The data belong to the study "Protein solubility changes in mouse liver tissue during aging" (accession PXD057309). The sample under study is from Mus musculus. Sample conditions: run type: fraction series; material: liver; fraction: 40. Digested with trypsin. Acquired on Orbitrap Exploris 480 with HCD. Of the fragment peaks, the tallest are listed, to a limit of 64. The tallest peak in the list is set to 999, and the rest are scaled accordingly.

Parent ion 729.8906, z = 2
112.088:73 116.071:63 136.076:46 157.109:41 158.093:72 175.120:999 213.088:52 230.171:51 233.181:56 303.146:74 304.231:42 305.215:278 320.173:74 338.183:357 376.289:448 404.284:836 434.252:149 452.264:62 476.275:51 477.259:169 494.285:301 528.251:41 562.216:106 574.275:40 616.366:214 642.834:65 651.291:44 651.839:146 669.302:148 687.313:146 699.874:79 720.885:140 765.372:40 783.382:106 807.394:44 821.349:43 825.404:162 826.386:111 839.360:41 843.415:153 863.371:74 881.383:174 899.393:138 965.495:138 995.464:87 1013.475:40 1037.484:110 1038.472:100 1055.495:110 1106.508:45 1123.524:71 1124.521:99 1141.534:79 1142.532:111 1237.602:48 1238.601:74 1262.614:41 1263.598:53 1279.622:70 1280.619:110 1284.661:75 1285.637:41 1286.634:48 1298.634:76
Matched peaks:
imm(R-NH3)	112.088
imm(Y)	136.076
y1-H2O	157.109
y1-NH3	158.093
y1	175.120
internal-PD	213.088
whole tag	305.215
internal-YR	320.173
a1	376.289
b1	404.284
y3-H2O	476.275
y3-NH3	477.259
y3	494.285
y8^2+	528.251
internal-PDFSD	562.216
b3	616.366
b8^2+	642.834
p-H2O^2+	720.885
y6-H2O	825.404
y6-NH3	826.386
y6	843.415
b6	965.495
y8-H2O	1037.484
y8-NH3	1038.472
y8	1055.495
b8	1284.661
Peptide: (tmtpro)-VPDFSDYRR, very likely
Modifications: a TMTpro tag on the N-terminus; Formula: C59[13C]7H100N16[15N]2O19; Calculated monoisotopic mass: 1457.7588 Da; Error: +5.4 ppm; Intensity explained: 61%; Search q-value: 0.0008; Protein's organism: Mus musculus; Order not fixed by the main ion series: P2-D3, F4-D6, Y7-R8